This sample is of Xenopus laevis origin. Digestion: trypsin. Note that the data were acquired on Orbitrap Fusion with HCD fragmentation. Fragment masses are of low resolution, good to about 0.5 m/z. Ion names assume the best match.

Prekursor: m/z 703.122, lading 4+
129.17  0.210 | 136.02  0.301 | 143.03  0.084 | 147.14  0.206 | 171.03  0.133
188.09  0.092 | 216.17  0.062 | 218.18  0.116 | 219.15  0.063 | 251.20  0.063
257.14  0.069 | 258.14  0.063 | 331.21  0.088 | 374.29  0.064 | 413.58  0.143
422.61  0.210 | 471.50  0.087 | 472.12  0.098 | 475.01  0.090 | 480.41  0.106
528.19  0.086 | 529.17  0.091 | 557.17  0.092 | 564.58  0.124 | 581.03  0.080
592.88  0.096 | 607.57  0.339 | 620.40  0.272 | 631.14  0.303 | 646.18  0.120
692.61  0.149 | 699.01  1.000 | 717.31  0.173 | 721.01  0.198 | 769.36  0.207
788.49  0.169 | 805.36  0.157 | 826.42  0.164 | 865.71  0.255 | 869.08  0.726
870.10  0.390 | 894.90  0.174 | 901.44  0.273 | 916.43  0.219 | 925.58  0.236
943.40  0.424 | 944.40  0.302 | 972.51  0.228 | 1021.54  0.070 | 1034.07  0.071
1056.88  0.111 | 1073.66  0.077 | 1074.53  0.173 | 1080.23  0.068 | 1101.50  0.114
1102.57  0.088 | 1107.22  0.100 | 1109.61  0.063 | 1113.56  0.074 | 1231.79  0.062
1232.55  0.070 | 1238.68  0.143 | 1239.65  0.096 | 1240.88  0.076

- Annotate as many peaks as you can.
  147.14: y1 | 218.18: y2 | 331.21: y3 | 646.18: y6 | 717.31: y7 | 788.49: y8 | 901.44: y9 | 972.51: y10 | 1101.50: y11 | 1238.68: y12 | 805.36: y16²⁺ | 869.08: y18²⁺ | 925.58: y19²⁺ | 769.36: y23³⁺ | 865.71: y26³⁺ | 216.17: b2 | 129.17: y1-H2O | 916.43: y19-H2O²⁺ | 943.40: b9-NH3 | 1113.56: b11-NH3 | 721.01: b15-H2O²⁺ | 188.09: a2 | 944.40: b9-NH3 iso1 | 1239.65: y12 iso1

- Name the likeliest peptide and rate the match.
  QSSSDRVTVIGAGVTLHEALAAADELAK (prob. 99%)